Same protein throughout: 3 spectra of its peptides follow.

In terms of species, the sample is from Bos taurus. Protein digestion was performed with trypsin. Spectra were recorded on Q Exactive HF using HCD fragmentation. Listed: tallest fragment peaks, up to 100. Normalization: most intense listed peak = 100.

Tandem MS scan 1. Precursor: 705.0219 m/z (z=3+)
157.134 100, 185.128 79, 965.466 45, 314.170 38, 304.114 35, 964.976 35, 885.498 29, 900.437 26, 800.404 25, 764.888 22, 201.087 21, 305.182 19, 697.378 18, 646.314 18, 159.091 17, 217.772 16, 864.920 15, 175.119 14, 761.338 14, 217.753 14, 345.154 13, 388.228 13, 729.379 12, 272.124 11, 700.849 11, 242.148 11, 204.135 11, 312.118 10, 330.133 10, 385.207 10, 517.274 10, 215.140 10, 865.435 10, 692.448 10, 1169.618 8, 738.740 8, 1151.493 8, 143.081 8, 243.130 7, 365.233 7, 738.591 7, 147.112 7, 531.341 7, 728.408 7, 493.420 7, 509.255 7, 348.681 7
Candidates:
1. ALEAEAAGLREQLDEEAAAR	secure
Fragment annotation:
ion	m/z
internal AA	143.081
a2	157.134
y1	175.119
b2	185.128
internal EA	201.087
internal QL	242.148
internal AEA	272.124
b3	314.170
b4	385.207
y4	388.228
y5	517.274
y6	646.314
y12²⁺	700.849
y13²⁺	729.379
y7	761.338
y14²⁺	764.888
y15²⁺	800.404
y16²⁺	864.920
y17²⁺	900.437
y18²⁺	964.976

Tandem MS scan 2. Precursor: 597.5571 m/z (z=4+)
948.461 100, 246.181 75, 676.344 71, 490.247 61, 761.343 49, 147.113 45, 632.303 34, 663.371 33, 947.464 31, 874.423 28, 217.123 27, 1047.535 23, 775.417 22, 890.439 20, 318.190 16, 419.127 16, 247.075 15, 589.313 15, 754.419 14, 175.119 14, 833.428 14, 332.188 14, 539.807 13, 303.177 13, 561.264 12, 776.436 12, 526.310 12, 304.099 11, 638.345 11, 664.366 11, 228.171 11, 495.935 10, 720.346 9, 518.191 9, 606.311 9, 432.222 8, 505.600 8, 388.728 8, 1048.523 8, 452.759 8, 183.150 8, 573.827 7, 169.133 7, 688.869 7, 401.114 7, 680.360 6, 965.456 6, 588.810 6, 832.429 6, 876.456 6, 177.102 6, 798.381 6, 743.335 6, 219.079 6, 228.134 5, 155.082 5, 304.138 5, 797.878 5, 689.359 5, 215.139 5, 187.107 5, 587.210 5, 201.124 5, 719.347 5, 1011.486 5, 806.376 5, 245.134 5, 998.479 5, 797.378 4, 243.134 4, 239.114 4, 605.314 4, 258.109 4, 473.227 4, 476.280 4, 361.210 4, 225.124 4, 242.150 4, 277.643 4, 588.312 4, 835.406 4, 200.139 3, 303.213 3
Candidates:
1. RLQQHIQELETHLEAEEGAR	secure
Fragment annotation:
ion	m/z
y1	175.119
internal EGA	258.109
y3	303.177
b5²⁺	332.188
b6²⁺	388.728
y4	432.222
b7²⁺	452.759
internal ELET	473.227
b4	526.310
y5	561.264
b9²⁺	573.827
y6	632.303
b10²⁺	638.345
b5	663.371
b11-NH3²⁺	680.360
b11²⁺	688.869
y7-H2O	743.335
y7	761.343
y14-H2O²⁺	797.378
y14-NH3²⁺	797.878
y14-NH3²⁺ 13C	798.381
y14²⁺	806.376
y8	874.423
y9	1011.486
Probably co-isolated: GDMDVSVPSMR (2+, m/z 597.27): b3 304.099, b4 419.127, y4 490.247, b5 518.191, y5 589.313, y6 676.344, y7 775.417, y8 890.439

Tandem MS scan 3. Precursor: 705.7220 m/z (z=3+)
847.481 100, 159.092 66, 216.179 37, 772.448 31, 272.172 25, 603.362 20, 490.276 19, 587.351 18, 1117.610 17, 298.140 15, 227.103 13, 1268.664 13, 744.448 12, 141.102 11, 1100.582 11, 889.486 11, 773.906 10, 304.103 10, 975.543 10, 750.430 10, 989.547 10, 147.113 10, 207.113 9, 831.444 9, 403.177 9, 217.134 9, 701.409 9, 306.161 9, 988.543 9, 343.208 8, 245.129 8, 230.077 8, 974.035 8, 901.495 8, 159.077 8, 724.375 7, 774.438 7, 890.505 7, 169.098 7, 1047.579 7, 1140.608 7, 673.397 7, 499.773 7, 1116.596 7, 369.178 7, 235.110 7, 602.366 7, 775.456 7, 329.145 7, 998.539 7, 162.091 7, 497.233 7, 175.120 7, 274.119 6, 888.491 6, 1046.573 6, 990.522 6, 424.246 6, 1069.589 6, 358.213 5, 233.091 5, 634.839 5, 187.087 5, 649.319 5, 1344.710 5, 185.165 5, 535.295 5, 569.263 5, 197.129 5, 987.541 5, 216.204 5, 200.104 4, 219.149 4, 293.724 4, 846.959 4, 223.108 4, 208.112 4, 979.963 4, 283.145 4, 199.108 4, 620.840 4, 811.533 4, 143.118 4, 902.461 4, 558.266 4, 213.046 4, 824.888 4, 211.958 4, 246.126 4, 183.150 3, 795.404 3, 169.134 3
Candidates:
1. APPRPGPVPEAAQPFLFAPR	secure
Fragment annotation:
ion	m/z
a2	141.102
b2	169.098
y1	175.120
y2	272.172
internal PEA	298.140
y3	343.208
internal PFL	358.213
internal PEAA	369.178
y7²⁺	424.246
y4	490.276
internal PEAAQ	497.233
b10²⁺	499.773
b11²⁺	535.295
y5	603.362
b13²⁺	634.839
a8	744.448
y6	750.430
b8	772.448
y7	847.481
y18²⁺	974.035
y8	975.543
b10	998.539
y9	1046.573
y9 13C	1047.579
b11	1069.589
y10-NH3	1100.582
y10	1117.610
b12	1140.608
b13	1268.664

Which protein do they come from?
Myosin heavy chain 14 (MYH14, A0AAA9S4Q7).